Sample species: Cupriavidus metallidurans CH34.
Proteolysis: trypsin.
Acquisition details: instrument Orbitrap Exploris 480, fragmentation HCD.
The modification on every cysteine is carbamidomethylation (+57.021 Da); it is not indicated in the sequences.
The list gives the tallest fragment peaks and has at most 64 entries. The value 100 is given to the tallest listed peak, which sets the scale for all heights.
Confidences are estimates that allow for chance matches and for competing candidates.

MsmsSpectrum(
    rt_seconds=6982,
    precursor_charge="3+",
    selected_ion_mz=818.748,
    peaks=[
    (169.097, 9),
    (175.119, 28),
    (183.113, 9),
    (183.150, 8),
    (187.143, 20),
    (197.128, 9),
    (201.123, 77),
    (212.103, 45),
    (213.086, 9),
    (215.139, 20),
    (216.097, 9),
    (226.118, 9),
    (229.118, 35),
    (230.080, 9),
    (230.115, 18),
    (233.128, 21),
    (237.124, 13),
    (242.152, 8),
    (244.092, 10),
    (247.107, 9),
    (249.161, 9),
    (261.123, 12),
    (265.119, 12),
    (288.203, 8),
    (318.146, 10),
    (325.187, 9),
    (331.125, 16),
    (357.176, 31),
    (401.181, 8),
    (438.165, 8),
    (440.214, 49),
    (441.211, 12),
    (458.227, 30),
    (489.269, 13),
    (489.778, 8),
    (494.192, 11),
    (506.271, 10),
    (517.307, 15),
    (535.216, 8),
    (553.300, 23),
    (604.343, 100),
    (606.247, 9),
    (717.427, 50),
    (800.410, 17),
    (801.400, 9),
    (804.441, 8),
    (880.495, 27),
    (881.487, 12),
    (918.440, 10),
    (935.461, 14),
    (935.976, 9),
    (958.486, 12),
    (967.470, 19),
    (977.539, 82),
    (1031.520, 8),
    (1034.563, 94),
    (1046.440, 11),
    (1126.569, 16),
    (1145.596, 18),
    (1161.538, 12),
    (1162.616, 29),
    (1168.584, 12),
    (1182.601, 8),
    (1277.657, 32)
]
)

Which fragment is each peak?
y5 at 604.34, y9 at 1034.56, y8 at 977.54, a2 at 201.12, y6 at 717.43, b4-H2O at 440.21, int QT-H2O at 212.10, b2 at 229.12, y11 at 1277.66, b3 at 357.18, b4 at 458.23, y10 at 1162.62, y1 at 175.12, y7 at 880.50, b5-H2O at 553.30, int PY-CO at 233.13, int TL-CO at 187.14, int TL at 215.14, y10-NH3 at 1145.60, int QT at 230.12, int TND at 331.13, y4 at 517.31, y8++ at 489.27, int YT-CO at 237.12, int YT at 265.12, int PY at 261.12, int YTND at 494.19, int DQ at 244.09, int GPY at 318.15, y14-H2O++ at 801.40, int TL-H2O at 197.13, int TN at 216.10, int YT-H2O at 247.11, y2 at 288.20

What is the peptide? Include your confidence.
  DIQTLYTNDLDQGPYISQTLR: probable, 90%